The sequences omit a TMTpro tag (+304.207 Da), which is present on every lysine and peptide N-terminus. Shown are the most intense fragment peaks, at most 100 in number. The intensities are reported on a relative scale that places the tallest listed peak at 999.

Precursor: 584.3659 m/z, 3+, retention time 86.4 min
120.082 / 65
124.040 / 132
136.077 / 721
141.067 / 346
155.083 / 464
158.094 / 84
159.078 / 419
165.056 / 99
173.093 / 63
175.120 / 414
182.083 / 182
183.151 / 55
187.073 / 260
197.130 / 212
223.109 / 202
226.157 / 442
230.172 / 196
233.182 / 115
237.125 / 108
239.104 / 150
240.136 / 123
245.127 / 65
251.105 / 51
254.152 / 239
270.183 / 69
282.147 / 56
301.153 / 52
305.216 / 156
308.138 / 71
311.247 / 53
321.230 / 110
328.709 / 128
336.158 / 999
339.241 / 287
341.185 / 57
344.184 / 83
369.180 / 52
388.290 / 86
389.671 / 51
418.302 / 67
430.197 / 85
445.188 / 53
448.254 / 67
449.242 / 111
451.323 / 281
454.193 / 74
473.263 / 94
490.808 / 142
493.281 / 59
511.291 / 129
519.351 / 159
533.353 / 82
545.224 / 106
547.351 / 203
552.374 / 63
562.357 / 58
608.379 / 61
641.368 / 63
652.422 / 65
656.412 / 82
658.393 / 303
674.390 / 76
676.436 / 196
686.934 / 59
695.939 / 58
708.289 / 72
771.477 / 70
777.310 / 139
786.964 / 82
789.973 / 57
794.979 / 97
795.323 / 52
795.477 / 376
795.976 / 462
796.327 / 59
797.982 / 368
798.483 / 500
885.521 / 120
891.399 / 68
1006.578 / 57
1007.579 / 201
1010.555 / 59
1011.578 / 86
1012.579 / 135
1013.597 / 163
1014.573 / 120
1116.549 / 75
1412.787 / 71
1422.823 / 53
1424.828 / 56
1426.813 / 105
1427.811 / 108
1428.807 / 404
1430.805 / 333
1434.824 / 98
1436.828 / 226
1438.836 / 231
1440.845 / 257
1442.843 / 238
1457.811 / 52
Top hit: KENLPLSVSR [90%]
Mods: only the fixed ones; Elemental formula: C65[13C]14H137N17[15N]4O22; Bond coverage: 7 of 9; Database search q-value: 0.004; Protein match: Mitochondrial calcium uniporter regulator 1 (Mcur1, Q9CXD6); Taxon: Mus musculus; Measured neutral mass: 1750.076 Da; Stretches of unproven order: P5-L6, V8-S9
Marked peaks: [(158.09, "y1-NH3"), (175.12, "y1"), (245.13, "y2-NH3"), (305.22, "tag ion"), (448.25, "y4"), (490.81, "b3²⁺"), (547.35, "b4²⁺"), (641.37, "y6-NH3"), (652.42, "b6²⁺"), (658.39, "y6"), (686.93, "b7-H2O²⁺"), (695.94, "b7²⁺"), (771.48, "y7"), (885.52, "y8"), (1014.57, "y9")]

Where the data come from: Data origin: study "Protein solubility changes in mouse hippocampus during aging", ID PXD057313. Sample organism: Mus musculus. Experimental condition: run type: fraction series; material: hippocampus; fraction: 7. Proteolysis was carried out with trypsin. Instrument used: Orbitrap Exploris 480. Fragmentation used: HCD.